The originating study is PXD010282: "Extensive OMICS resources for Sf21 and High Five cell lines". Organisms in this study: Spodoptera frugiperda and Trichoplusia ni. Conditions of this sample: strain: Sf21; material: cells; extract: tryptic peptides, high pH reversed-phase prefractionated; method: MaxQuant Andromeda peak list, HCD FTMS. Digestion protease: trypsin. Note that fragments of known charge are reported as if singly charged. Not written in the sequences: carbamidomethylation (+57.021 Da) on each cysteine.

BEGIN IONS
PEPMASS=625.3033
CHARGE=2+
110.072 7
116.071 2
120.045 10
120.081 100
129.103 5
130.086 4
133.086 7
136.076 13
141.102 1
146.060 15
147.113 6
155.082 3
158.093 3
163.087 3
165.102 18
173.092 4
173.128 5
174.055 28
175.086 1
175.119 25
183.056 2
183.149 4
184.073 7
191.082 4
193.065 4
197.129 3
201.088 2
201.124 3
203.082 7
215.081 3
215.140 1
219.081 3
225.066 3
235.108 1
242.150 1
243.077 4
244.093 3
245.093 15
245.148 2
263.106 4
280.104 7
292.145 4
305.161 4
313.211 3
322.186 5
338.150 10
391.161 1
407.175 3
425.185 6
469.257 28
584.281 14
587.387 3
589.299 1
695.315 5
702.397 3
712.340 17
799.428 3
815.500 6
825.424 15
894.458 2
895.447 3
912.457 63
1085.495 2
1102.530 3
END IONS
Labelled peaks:
immonium F 120.081
y1-17 158.093
int SL-28 173.128
y1 175.119
int SL 201.124
int LQ 242.150
int QD 244.093
y2-17 305.161
y2 322.186
b2 338.150
int QDF 391.161
b3-18 407.175
b3 425.185
y3 469.257
y4 584.281
y5-17 695.315
y5 712.340
y6 825.424
y7 912.457
y8-17 1085.495
y8 1102.530
Proposed peptide: FW(+3.99)SLQDFFR
Estimated probability: 90%
Modifications: oxidation to kynurenine on W2; Precursor mass error: -0.6 ppm; Bond coverage: 8 of 8; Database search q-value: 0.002